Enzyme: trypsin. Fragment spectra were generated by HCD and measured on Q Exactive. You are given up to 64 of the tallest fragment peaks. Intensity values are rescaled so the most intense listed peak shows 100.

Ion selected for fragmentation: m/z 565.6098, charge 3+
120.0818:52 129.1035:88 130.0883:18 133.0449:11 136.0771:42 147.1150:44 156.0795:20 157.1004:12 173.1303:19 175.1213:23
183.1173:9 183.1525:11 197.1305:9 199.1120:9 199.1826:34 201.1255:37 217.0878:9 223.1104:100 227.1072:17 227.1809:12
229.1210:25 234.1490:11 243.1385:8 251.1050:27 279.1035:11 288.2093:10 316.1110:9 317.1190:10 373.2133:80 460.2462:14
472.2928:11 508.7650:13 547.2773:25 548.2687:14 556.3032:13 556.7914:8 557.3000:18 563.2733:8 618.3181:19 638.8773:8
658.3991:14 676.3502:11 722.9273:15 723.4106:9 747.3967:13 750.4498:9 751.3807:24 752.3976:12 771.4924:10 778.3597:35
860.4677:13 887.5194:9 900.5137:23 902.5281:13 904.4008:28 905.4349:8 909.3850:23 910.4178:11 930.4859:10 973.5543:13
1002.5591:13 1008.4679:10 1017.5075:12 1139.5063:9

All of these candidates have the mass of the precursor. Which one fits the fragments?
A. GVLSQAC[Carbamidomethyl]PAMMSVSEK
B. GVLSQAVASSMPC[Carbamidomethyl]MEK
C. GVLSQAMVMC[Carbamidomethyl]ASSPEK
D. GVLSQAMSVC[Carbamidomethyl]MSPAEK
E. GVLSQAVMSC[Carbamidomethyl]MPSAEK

C; GVLSQAMVMC[Carbamidomethyl]ASSPEK. The b and y ions that match come to 3 for A, 3 for B, 8 for C, 4 for D and 4 for E.

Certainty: 99%
Fragment assignments: 129.1035 a2 | 130.0883 y1-NH3 | 133.0449 Imm-C(cam) | 147.1150 y1 | 157.1004 b2 | 373.2133 y3 | 460.2462 y4 | 547.2773 y5 | 618.3181 y6 | 909.3850 y8 | 1008.4679 y9 | 1139.5063 y10